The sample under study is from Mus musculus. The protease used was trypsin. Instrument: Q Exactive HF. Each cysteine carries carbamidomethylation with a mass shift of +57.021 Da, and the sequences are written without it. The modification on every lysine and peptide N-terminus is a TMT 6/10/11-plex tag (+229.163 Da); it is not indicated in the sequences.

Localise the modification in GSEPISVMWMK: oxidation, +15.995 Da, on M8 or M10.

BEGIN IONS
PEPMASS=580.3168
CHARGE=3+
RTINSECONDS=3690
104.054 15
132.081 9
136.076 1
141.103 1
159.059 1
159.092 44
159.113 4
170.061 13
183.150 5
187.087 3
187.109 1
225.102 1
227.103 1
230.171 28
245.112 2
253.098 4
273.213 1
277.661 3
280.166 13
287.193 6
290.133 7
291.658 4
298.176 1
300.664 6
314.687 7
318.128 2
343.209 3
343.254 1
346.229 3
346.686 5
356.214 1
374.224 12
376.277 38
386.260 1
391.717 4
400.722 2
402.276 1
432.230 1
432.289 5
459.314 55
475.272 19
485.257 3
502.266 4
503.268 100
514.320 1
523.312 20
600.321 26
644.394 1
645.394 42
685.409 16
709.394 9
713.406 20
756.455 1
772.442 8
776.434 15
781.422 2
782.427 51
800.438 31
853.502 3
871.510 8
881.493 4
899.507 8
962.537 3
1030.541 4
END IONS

The peptide is GSEPISVMWM[Oxidation]K, with the modification on M10. The evidence from y2 at 523.312, y3 at 709.394 and b8 at 1030.541 fits M10 and not M8.

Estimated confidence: 0.99
Fragment annotation: {"376.277": "y1 +K", "523.312": "y2 +M[Oxidation]", "709.394": "y3 +W", "287.193": "b1 +G", "374.224": "b2 +S", "503.268": "b3 +E", "600.321": "b4 +P", "713.406": "b5 +I", "800.438": "b6 +S", "899.507": "b7 +V", "1030.541": "b8 +M", "459.314": "y2-CH4SO", "645.394": "y3-CH4SO", "346.686": "y3-NH3++", "776.434": "y4-CH4SO", "962.537": "y6-CH4SO", "356.214": "b2-H2O", "485.257": "b3-H2O", "782.427": "b6-H2O", "881.493": "b7-H2O", "346.229": "a2", "475.272": "a3", "685.409": "a5", "772.442": "a6", "871.510": "a7", "159.113": "int SV-CO", "187.109": "int SV", "227.103": "int EP", "280.166": "int PIS-H2O", "290.133": "int MW-CO", "298.176": "int PIS", "318.128": "int MW", "104.054": "immonium M", "159.092": "immonium W", "230.171": "intact tag"}